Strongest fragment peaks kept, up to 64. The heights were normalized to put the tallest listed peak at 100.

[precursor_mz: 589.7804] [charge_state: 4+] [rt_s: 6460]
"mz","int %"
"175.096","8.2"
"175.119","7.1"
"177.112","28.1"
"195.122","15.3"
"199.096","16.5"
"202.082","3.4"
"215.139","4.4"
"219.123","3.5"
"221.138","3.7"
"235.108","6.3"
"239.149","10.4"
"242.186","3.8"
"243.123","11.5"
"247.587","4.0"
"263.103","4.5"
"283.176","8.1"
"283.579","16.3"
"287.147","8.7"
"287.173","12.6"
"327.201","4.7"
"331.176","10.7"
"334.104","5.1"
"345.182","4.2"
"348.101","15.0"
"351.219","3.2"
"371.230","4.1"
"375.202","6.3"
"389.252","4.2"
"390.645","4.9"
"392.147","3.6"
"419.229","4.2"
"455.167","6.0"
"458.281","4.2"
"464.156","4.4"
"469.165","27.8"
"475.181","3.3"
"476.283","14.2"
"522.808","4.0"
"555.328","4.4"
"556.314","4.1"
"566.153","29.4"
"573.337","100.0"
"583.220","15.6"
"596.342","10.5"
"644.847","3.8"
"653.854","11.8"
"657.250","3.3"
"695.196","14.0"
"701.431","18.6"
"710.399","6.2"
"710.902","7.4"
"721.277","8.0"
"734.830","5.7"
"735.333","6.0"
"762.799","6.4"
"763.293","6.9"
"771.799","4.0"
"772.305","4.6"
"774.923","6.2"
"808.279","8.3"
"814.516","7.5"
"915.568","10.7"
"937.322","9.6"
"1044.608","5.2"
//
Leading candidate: NSNPDEIEIDFETLKPSTLR plus a calcium ion in place of two protons (+37.947 Da), site not determined
Chance of being right: 0.90
Source protein: Bromodomain-containing protein 4 (BRD4, O60885); Taxon: Homo sapiens
Ions assigned:
y1: 175.119
b2: 202.082
TL internal: 215.139
DF-CO internal: 235.108
LK internal: 242.186
DF internal: 263.103
y5^2: 287.173
y6^2: 351.219
y3: 389.252
DFE internal: 392.147
y8^2: 458.281
y4: 476.283
y9^2: 522.808
y5-H2O: 555.328
y5-NH3: 556.314
b5: 566.153
y5: 573.337
y10^2: 596.342
y11-H2O^2: 644.847
y11^2: 653.854
b6: 695.196
y6: 701.431
y12^2: 710.399
y12^2 iso1: 710.902
y13^2: 774.923
b7: 808.279
y7: 814.516
y8: 915.568
b8: 937.322
y9: 1044.608

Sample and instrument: This sample is of Homo sapiens origin. The sample: strain: HEK293T; material: Myc-BRD4 immunoprecipitate gel band; genotype: overexpression of Myc-BRD4. Proteolysis was carried out with trypsin. The measurements used Orbitrap Fusion Lumos as the mass spectrometer and HCD for fragmentation.